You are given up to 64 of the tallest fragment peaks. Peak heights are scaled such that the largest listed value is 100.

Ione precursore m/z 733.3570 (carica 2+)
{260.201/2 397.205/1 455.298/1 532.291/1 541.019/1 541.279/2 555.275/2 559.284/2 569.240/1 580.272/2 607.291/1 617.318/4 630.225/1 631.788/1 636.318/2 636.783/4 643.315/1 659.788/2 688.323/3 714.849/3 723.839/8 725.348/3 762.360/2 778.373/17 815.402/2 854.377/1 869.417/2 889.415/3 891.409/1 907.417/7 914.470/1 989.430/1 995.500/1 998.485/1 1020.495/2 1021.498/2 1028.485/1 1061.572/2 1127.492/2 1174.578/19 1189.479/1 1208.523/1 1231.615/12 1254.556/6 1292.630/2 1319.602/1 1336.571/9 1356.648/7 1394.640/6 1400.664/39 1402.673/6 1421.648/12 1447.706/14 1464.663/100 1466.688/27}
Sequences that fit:
1. AYGPGIEPTGNM[Dioxidation]VK (0.80)
2. anything else (0.20)
Measured neutral mass: 1464.699 Da
Explained peaks: 1174.578: y11, 778.373: y7, 1231.615: y12, 907.417: y8, 1394.640: y13, 889.415: y8-H2O, 688.323: b7, 559.284: b6, 541.279: b6-H2O, 580.272: y5, 1021.498: y9 13C, 1020.495: y9, 397.205: int. PGIE, 607.291: y12-H2O++, 1319.602: b13

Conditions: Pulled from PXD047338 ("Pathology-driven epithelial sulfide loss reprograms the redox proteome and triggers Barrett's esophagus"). Derived from Homo sapiens. The sample: material: esophageal biopsy. Protease: trypsin. These spectra were measured on timsTOF Pro 2.